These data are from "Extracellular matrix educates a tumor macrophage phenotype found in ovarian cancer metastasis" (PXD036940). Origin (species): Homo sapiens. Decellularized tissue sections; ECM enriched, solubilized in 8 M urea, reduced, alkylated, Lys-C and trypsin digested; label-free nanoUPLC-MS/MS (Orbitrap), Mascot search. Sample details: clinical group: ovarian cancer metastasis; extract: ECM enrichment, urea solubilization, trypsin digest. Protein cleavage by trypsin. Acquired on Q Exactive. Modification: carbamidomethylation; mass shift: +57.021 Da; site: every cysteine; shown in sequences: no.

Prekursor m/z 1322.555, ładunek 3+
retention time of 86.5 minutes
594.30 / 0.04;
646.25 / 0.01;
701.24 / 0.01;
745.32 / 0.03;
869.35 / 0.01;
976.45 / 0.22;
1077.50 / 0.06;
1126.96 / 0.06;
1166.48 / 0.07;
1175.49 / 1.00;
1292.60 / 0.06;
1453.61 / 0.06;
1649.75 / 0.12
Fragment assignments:
y5 594.30
y10 976.45
y11 1077.50
y14 1453.61
y16 1649.75
y21^2+ 1126.96
y22^2+ 1175.49
b5 646.25
b6 745.32
y22-H2O^2+ 1166.48
Top hit: IECQDVLDCADPVTPPGECCPVCSQ[Deamidated]TPGGGNTNFGR, high, 85%
PTMs: deamidation on Q25 | Monoisotopic mass: 3964.6431 Da | Share of listed intensity explained: 95% | Source protein: Collagen alpha-2(V) chain (COL5A2, P05997) | Species: Homo sapiens | Neutral mass: 3964.643 Da | Stretches of unproven order: I1-D5, L7-T14, P16-C20, P21-V22, C23-Q25, P27-N31, T32-R36